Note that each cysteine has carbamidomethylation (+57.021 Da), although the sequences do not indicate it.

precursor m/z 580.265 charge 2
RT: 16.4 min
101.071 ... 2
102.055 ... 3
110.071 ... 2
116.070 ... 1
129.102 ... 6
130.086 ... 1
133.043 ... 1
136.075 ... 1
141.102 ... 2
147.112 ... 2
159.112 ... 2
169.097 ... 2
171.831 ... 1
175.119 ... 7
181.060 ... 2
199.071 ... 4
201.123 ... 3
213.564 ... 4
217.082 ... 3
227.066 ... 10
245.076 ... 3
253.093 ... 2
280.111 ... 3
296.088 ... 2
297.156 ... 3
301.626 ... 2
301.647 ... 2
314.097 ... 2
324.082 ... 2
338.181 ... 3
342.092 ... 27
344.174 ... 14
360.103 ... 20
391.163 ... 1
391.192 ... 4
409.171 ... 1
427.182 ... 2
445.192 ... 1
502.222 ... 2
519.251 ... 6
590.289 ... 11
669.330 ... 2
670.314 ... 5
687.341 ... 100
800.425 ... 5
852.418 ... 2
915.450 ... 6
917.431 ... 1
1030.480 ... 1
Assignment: EDDLPAQSER
Match confidence: near certain, 99%
PTMs: none | Chemical formula: C46H74N14O21 | Intensity explained: 81% | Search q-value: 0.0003 | Organism: Xenopus laevis | Observed mass: 1158.515 Da | Stretches of unproven order: S8-E9
Fragment matches: 101.07 = immonium Q, 102.06 = a1+, 141.10 = internal PA-CO, 169.10 = internal PA, 175.12 = y1+, 217.08 = a2+, 227.07 = b2-H2O+, 245.08 = b2+, 297.16 = internal PAQ, 342.09 = b3-H2O+, 344.17 = y6++, 360.10 = b3+, 391.19 = y3+, 502.22 = y4-NH3+, 519.25 = y4+, 590.29 = y5+, 669.33 = y6-H2O+, 670.31 = y6-NH3+, 687.34 = y6+, 800.43 = y7+, 915.45 = y8+, 1030.48 = y9+

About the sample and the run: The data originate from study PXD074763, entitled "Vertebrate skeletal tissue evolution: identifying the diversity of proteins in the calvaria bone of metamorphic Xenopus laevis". Organism(s): Xenopus laevis. The peptides come from proteins digested with trypsin. The mass spectrometer used was Q Exactive HF-X, with HCD as the fragmentation method.